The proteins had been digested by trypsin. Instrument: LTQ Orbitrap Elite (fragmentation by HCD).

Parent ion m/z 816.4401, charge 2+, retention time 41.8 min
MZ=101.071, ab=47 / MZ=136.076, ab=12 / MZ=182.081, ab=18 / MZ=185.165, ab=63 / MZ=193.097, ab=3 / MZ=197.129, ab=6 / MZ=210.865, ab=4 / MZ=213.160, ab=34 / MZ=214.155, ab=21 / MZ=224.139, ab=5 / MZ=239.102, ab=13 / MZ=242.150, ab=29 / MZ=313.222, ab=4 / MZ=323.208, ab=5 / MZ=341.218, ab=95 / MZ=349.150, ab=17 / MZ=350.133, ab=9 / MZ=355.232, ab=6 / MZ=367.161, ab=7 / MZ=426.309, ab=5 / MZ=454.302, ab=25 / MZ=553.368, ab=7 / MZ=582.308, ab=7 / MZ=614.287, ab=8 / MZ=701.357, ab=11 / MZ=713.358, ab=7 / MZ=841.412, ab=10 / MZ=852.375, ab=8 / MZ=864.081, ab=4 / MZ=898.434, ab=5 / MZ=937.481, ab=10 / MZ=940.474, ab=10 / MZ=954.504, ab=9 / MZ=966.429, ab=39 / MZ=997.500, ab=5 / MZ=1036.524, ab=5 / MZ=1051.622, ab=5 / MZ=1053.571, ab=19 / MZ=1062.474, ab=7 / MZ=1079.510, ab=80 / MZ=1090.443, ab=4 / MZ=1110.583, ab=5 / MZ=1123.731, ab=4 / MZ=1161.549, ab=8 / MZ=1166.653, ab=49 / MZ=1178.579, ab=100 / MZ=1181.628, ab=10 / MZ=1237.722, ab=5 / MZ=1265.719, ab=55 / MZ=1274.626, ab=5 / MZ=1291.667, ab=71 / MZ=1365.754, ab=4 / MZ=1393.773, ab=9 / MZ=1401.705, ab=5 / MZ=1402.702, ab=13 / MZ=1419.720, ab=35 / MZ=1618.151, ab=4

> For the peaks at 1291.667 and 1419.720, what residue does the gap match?
Gap: 128.053 | Match: glutamine (Q) | Residue mass: 128.059

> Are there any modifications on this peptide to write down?
No modifications to list.

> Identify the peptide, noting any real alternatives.
VIQIVINRDDVQGY
Conf.: very strong, 99%

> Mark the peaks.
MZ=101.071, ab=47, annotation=immonium Q / MZ=136.076, ab=12, annotation=immonium Y / MZ=182.081, ab=18, annotation=y1 / MZ=185.165, ab=63, annotation=a2 / MZ=193.097, ab=3, annotation=unassigned / MZ=197.129, ab=6, annotation=unassigned / MZ=210.865, ab=4, annotation=unassigned / MZ=213.160, ab=34, annotation=b2 / MZ=214.155, ab=21, annotation=internal-IQ-CO / MZ=224.139, ab=5, annotation=unassigned / MZ=239.102, ab=13, annotation=y2 / MZ=242.150, ab=29, annotation=internal-IQ / MZ=313.222, ab=4, annotation=a3 / MZ=323.208, ab=5, annotation=b3-H2O / MZ=341.218, ab=95, annotation=b3 / MZ=349.150, ab=17, annotation=y3-H2O / MZ=350.133, ab=9, annotation=y3-NH3 / MZ=355.232, ab=6, annotation=internal-IQI / MZ=367.161, ab=7, annotation=y3 / MZ=426.309, ab=5, annotation=a4 / MZ=454.302, ab=25, annotation=b4 / MZ=553.368, ab=7, annotation=b5 / MZ=582.308, ab=7, annotation=unassigned / MZ=614.287, ab=8, annotation=unassigned / MZ=701.357, ab=11, annotation=y12-H2O^2+ / MZ=713.358, ab=7, annotation=unassigned / MZ=841.412, ab=10, annotation=unassigned / MZ=852.375, ab=8, annotation=unassigned / MZ=864.081, ab=4, annotation=unassigned / MZ=898.434, ab=5, annotation=unassigned / MZ=937.481, ab=10, annotation=unassigned / MZ=940.474, ab=10, annotation=unassigned / MZ=954.504, ab=9, annotation=unassigned / MZ=966.429, ab=39, annotation=y8 / MZ=997.500, ab=5, annotation=unassigned / MZ=1036.524, ab=5, annotation=unassigned / MZ=1051.622, ab=5, annotation=b9 / MZ=1053.571, ab=19, annotation=unassigned / MZ=1062.474, ab=7, annotation=y9-NH3 / MZ=1079.510, ab=80, annotation=y9 / MZ=1090.443, ab=4, annotation=unassigned / MZ=1110.583, ab=5, annotation=unassigned / MZ=1123.731, ab=4, annotation=unassigned / MZ=1161.549, ab=8, annotation=y10-NH3 / MZ=1166.653, ab=49, annotation=b10 / MZ=1178.579, ab=100, annotation=y10 / MZ=1181.628, ab=10, annotation=unassigned / MZ=1237.722, ab=5, annotation=a11 / MZ=1265.719, ab=55, annotation=b11 / MZ=1274.626, ab=5, annotation=y11-NH3 / MZ=1291.667, ab=71, annotation=y11 / MZ=1365.754, ab=4, annotation=unassigned / MZ=1393.773, ab=9, annotation=b12 / MZ=1401.705, ab=5, annotation=y12-H2O / MZ=1402.702, ab=13, annotation=y12-NH3 / MZ=1419.720, ab=35, annotation=y12 / MZ=1618.151, ab=4, annotation=unassigned

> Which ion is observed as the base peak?
The ion y10 gives the peak at m/z 1178.579; it corresponds to the last 10 residues (VINRDDVQGY), charge 1+.